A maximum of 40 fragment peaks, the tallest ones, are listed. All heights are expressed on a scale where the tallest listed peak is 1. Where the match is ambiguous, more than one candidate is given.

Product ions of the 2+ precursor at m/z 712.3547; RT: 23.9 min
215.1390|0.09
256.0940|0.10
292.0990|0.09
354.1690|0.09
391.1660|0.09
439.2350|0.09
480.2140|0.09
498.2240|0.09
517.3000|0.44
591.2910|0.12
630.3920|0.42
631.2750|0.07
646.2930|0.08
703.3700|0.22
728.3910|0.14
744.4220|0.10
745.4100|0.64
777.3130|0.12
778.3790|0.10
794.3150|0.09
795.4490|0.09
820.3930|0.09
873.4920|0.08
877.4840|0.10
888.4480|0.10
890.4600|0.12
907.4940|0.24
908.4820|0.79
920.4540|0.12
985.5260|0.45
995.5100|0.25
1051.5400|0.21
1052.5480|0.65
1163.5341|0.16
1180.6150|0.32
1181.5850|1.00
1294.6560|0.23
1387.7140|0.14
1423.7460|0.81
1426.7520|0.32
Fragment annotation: 1181.5850 y10, 908.4820 y7, 1052.5480 y9, 745.4100 y6, 517.3000 y4, 630.3920 y5, 995.5100 y8, 1294.6560 y11, 728.3910 y6-NH3, 890.4600 y7-H2O, 777.3130 b7-NH3, 591.2910 y10(2+), 354.1690 b3-H2O, 498.2240 b5-H2O, 215.1390 a2, 794.3150 b7
Potential peptides:
  EIEGSYN[Deamidated]LELQK 0.99
PTMs: deamidation on N7 | Elemental formula: C62H98N14O24 | Theoretical neutral mass: 1422.6878 Da | Share of listed intensity explained: 55% | Cleavages seen: 8 of 11 | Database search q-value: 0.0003 | Measured neutral mass: 1422.695 Da | Stretches of unproven order: E9-K12

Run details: Source organism: Phytophthora nicotianae. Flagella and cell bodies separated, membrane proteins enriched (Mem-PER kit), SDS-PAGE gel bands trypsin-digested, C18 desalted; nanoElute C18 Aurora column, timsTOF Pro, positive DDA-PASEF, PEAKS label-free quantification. Conditions of this sample: material: zoospore flagella membrane fraction; time: zoospore stage; medium: V8 liquid medium, then 2% water agar for 7 days, zoospores released in water; extract: membrane-enriched (Mem-PER), SDS-PAGE gel band in-gel tryptic digest. Digestion protease: trypsin. Analysis was carried out on timsTOF Pro.